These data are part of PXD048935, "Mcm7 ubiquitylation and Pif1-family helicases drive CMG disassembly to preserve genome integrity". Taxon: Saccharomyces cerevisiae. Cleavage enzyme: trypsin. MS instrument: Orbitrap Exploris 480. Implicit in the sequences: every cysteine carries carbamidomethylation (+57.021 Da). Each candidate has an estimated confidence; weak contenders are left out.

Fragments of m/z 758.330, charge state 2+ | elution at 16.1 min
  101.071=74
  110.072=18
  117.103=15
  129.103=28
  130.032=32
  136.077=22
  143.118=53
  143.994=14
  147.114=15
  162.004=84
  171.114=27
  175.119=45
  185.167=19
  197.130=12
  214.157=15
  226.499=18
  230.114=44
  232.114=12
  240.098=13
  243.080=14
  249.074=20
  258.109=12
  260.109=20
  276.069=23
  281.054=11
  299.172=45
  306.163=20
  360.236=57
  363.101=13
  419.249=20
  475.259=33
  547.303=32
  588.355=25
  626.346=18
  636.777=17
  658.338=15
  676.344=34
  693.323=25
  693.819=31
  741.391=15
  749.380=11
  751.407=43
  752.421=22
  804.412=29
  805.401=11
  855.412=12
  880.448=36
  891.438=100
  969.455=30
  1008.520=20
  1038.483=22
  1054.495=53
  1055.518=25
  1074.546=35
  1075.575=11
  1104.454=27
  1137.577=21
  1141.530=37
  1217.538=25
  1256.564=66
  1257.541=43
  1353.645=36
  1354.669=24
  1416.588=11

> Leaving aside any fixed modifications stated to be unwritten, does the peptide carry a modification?
No.

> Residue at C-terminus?
Arginine, i.e. R.

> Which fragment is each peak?
101.071 -> imm(Q), 136.077 -> imm(Y), 175.119 -> y1, 232.114 -> a2, 260.109 -> b2, 306.163 -> y2, 419.249 -> y3, 547.303 -> y4, 658.338 -> y5-H2O, 676.344 -> y5, 804.412 -> y6, 891.438 -> y7, 1054.495 -> y8, 1141.530 -> y9, 1256.564 -> y10, 1416.588 -> y11

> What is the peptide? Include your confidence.
VCDSYSQEQIMR - 0.99

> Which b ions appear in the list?
b2.

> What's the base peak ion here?
mz=891.438; ion=y7; description=the last 7 residues (SQEQIMR), charge 1+

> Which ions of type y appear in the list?
y1, y2, y3, y4, y5, y6, y7, y8, y9, y10 and y11.